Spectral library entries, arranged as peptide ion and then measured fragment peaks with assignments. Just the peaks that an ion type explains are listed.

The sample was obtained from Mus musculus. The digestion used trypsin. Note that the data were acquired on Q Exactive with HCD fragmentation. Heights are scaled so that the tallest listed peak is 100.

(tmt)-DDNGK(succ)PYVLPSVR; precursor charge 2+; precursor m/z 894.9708
158.093;12 "y1-NH3"
167.082;10 "internal-PS-H2O"
175.119;57 "y1"
185.092;12 "internal-PS"
230.170;37 "whole tag"
233.129;30 "internal-PY-CO"
257.161;5 "y2-NH3"
261.123;25 "internal-PY"
266.150;10 "internal-PSV-H2O"
274.187;8 "y2"
284.161;5 "internal-PSV"
345.197;48 "b1"
360.191;24 "internal-PYV"
441.245;36 "y4-NH3"
458.273;46 "y4"
460.224;100 "b2"
473.277;6 "internal-PYVL"
546.272;8 "a3"
554.332;8 "y5-NH3"
571.357;19 "y5"
574.266;20 "b3"
631.288;26 "b4"
670.425;5 "y6"
831.404;23 "a5"
841.388;7 "b5-H2O"
842.380;6 "b5-NH3"
859.400;73 "b5"
885.964;6 "precursor-H2O++"
886.464;14 "precursor-NH3++"
930.541;78 "y8"
1119.511;10 "b7"
1215.673;7 "y10"
1218.586;11 "b8"
1329.713;17 "y11"
1444.740;9 "y12"
1445.750;10 "y12 isotope"
Confidence in the match: good